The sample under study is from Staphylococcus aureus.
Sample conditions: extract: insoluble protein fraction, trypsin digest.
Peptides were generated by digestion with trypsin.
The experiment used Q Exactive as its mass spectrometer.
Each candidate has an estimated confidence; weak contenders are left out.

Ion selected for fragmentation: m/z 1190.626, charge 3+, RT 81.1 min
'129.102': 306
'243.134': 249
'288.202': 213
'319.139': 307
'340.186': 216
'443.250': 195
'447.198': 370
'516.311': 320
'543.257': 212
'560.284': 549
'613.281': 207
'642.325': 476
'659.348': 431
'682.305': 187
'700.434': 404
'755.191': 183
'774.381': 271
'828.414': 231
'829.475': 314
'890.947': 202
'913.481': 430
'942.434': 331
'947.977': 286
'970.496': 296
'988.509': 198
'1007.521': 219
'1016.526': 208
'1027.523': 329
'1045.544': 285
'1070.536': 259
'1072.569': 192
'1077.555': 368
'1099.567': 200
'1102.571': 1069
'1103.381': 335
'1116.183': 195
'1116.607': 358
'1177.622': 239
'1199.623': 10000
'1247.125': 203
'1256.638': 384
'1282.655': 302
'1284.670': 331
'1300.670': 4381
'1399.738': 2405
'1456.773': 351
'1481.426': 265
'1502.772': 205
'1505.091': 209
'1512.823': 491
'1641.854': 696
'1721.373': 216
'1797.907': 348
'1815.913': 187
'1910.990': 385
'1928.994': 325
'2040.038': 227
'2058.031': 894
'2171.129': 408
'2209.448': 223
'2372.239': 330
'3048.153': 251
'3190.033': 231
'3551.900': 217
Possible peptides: {"FNGQLVDLTKPLETDGSIEIVTPGSEEALEVLR": 0.99}
Modified residues: none; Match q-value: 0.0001; Observed mass: 3568.856 Da; Residues the ladder does not order: F1-G3, L8-T9, P11-T14, D15-S17, S25-E26, A28-L29, E30-V31, L32-R33
Peak identities: y2 at 288.20, y4 at 516.31, y6 at 700.43, y7 at 829.48, y9 at 1045.54, y10 at 1102.57, y11 at 1199.62, y12 at 1300.67, y13 at 1399.74, y14 at 1512.82, y15 at 1641.85, y19(2+) at 1007.52, b3 at 319.14, b4 at 447.20, b5 at 560.28, b6 at 659.35, b7 at 774.38, b9 at 988.51, b10 at 1116.61, b17 at 1815.91, b18 at 1928.99, b19 at 2058.03, b20 at 2171.13, y12-H2O at 1282.66, b5-NH3 at 543.26, b6-NH3 at 642.33, b9-H2O at 970.50, b10-NH3 at 1099.57, b17-H2O at 1797.91, b18-H2O at 1910.99, b19-H2O at 2040.04, b20-NH3(2+) at 1077.56, b22-NH3(2+) at 1177.62, int(LE) at 243.13, int(PLE) at 340.19, int(SIEI) at 443.25, int(PLETDG) at 613.28